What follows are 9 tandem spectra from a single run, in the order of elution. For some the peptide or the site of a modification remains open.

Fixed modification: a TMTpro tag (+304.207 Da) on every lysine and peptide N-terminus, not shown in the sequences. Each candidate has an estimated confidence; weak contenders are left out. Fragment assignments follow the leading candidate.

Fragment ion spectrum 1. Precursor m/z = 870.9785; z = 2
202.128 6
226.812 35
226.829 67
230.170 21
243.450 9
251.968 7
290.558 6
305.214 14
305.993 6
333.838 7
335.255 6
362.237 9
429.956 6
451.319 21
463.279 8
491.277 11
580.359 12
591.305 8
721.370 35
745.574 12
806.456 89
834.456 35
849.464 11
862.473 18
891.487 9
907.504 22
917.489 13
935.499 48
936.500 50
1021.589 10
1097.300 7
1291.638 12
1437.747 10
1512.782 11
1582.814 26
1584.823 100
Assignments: 451.319 y(1), 580.359 y(2), 806.456 y(4), 907.504 y(5), 362.237 b(1), 491.277 b(2), 721.370 b(4), 834.456 b(5), 935.499 b(6), 917.489 b(6)-18, 463.279 a(2), 862.473 precursor-17^2+, 305.214 intact tag, 936.500 b(6) isotope
ID: GETQ[Deamidated]LTPEEK, probability 0.98

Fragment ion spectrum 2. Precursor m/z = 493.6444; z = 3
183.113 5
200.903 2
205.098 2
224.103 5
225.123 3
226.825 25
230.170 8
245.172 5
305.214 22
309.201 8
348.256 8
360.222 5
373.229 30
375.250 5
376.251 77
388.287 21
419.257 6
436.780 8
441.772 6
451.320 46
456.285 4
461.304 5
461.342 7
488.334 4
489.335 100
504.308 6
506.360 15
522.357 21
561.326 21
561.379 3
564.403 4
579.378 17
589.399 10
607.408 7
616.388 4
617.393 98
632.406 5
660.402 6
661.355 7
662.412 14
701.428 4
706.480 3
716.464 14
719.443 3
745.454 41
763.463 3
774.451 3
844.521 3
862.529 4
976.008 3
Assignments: 451.320 y(1), 522.357 y(2), 579.378 y(3), 662.412 y(4), 763.463 y(5), 862.529 y(6), 376.251 b(1), 489.335 b(2), 617.393 b(3), 716.464 b(4), 745.454 y(5)-18, 373.229 y(5)-18^2+, 844.521 y(6)-18, 348.256 a(1), 461.342 a(2), 589.399 a(3), 305.214 intact tag
ID: AIQVTT[Dehydrated]GAK, probability 0.80; or AIQVT[Dehydrated]TGAK, probability 0.05
These differ only in where the modification sits.

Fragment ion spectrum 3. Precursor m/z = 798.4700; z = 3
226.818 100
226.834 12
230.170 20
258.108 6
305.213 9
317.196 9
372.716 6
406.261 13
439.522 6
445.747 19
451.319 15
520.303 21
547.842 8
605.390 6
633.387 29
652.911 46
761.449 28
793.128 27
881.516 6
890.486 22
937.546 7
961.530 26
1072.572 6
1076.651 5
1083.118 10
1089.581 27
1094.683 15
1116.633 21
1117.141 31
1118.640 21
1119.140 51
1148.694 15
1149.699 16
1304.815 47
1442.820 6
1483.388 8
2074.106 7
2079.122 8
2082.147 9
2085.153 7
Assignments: 451.319 y(1), 1094.683 y(5), 547.842 y(5)^2+, 1304.815 y(7), 652.911 y(7)^2+, 937.546 y(12)^2+, 406.261 b(1), 520.303 b(2), 633.387 b(3), 761.449 b(4), 890.486 b(5), 961.530 b(6), 1089.581 b(7), 605.390 a(3), 258.108 internal-QE, 305.213 intact tag
ID: TNLQEAQPLGN[Ammonia-loss]GKK, probability 0.70; or anything else, probability 0.30

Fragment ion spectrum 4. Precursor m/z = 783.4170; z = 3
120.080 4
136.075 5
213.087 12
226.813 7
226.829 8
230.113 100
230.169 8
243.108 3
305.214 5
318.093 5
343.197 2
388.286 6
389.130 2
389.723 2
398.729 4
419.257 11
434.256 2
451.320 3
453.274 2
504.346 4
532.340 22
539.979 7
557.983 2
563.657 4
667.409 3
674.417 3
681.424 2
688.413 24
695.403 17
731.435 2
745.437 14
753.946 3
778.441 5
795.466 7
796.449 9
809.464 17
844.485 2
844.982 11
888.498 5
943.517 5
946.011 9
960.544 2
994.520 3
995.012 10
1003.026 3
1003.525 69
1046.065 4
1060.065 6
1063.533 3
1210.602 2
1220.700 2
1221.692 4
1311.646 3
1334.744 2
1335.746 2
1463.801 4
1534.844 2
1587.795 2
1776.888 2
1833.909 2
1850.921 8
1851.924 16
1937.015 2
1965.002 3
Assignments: 230.113 y(2), 343.197 y(3), 419.257 b(1), 532.340 b(2), 695.403 b(3), 796.449 b(4), 943.517 b(5), 688.413 b(6)^2+, 745.437 b(7)^2+, 809.464 b(8)^2+, 844.982 b(9)^2+, 888.498 b(10)^2+, 946.011 b(11)^2+, 1003.525 b(12)^2+, 1060.065 b(13)^2+, 213.087 y(2)-17, 778.441 b(4)-18, 994.520 b(12)-18^2+, 995.012 b(12)-17^2+, 504.346 a(2), 667.409 a(3), 243.108 internal-NQ, 318.093 internal-SN[Deamidated]D, 389.130 internal-ASN[Deamidated]D, 681.424 internal-TFK, 795.466 internal-TFKN, 844.485 internal-YTFK, 120.080 Imm-F, 136.075 Imm-Y, 305.214 intact tag
ID: NLYTFKNQASN[Deamidated]DLPN, probability 0.99

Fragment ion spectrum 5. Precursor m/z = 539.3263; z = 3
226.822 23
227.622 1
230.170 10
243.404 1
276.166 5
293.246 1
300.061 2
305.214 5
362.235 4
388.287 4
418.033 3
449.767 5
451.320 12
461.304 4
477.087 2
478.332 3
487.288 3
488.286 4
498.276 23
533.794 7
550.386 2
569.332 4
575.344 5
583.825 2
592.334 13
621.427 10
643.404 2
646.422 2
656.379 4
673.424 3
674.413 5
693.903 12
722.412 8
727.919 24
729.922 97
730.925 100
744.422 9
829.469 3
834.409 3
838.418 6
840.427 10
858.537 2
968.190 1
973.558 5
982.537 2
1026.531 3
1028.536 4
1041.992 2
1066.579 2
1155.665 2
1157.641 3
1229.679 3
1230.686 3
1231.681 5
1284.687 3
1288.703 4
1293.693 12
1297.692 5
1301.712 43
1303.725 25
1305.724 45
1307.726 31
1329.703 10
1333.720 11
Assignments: 451.320 y(1), 550.386 y(2), 621.427 y(3), 829.469 y(5), 1155.665 y(8), 362.235 b(1), 461.304 b(2), 575.344 b(3), 674.413 b(4), 858.537 b(6), 1066.579 b(8), 569.332 y(8)-18^2+, 646.422 a(4), 305.214 intact tag
ID: GVNVLADAVK with a sodium ion in place of a proton (+21.982 Da) (unlocalised), probability 0.40; or anything else, probability 0.60

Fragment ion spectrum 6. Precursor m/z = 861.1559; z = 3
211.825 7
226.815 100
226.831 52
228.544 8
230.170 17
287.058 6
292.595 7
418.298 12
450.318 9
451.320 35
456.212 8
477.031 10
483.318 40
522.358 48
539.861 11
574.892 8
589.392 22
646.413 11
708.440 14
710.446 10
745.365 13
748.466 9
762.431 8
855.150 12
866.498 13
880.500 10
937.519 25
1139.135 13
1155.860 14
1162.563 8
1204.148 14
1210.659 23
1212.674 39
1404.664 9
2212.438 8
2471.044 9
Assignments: 451.320 y(1), 522.358 y(2), 708.440 y(3), 418.298 b(1), 483.318 b(3)^2+, 539.861 b(4)^2+, 589.392 b(5)^2+, 646.413 b(6)^2+, 710.446 b(7)^2+, 880.500 b(11)^2+, 937.519 b(12)^2+, 855.150 precursor-18^3+
ID: LKDLVNQD[Dehydrated]GGENWAK, probability 0.60; or LKDLVNQDGGE[Dehydrated]NWAK, probability 0.25; or anything else, probability 0.15
These differ only in where the modification sits.

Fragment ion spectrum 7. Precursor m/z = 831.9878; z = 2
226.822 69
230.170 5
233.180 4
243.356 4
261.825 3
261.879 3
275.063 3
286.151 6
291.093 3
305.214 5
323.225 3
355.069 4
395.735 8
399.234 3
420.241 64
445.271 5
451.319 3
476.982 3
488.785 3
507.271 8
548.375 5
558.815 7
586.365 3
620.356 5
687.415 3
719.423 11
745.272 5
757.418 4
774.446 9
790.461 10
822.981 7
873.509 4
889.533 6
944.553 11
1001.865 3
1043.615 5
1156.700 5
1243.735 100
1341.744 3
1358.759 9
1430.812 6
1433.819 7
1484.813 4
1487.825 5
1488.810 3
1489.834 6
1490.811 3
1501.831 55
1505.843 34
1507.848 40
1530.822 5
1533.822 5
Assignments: 586.365 y(5), 687.415 y(6), 774.446 y(7), 873.509 y(8), 944.553 y(9), 1043.615 y(10), 1156.700 y(11), 1243.735 y(12), 420.241 b(1), 507.271 b(2), 620.356 b(3), 719.423 b(4), 790.461 b(5), 889.533 b(6), 286.151 y(2)-17, 399.234 y(3)-17, 757.418 y(7)-17, 822.981 precursor-18^2+, 305.214 intact tag
ID: N[Deamidated]SLVAVSTGLLQR, probability 0.99

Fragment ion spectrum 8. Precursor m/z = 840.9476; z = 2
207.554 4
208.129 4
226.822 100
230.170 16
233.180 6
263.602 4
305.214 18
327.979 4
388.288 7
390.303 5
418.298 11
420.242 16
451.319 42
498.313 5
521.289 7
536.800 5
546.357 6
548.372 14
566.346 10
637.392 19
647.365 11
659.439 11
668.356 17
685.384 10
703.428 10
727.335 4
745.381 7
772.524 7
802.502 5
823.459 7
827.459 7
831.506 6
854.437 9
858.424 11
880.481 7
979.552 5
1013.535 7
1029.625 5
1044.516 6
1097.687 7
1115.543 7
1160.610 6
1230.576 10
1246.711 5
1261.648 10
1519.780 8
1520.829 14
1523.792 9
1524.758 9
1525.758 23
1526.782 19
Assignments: 451.319 y(1), 566.346 y(2), 637.392 y(3), 827.459 y(4), 1013.535 y(5), 1160.610 y(6), 1261.648 y(7), 420.242 b(1), 521.289 b(2), 668.356 b(3), 854.437 b(4), 1044.516 b(5), 1115.543 b(6), 1230.576 b(7), 305.214 intact tag
ID: DTFWW[Trp->Kynurenin]ADK, probability 0.60; or DTFW[Trp->Kynurenin]WADK, probability 0.30
These differ only in where the modification sits.

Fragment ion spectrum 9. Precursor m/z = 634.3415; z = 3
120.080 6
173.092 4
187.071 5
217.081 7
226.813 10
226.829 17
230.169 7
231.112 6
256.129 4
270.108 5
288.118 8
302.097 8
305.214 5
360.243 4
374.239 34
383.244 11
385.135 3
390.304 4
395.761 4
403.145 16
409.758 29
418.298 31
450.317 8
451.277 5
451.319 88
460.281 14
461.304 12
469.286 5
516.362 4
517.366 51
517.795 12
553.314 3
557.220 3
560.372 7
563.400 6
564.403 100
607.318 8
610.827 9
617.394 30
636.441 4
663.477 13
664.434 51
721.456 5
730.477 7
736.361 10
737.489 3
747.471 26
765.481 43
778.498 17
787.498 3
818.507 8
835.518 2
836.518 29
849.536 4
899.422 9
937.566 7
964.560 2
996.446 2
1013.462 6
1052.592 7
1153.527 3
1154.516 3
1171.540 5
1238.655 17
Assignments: 607.318 y(4), 736.361 y(5), 899.422 y(6), 1013.462 y(7), 1171.540 y(9), 461.304 b(2), 560.372 b(3), 617.394 b(4), 730.477 b(5), 787.498 b(6), 996.446 y(7)-17, 1153.527 y(9)-18, 1154.516 y(9)-17, 305.214 intact tag
ID: VGVGLGTNYEEW[Trp->Kynurenin]LR, probability 0.35; or anything else, probability 0.65

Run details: Protease: trypsin. For these measurements the instrument was Orbitrap Fusion Lumos.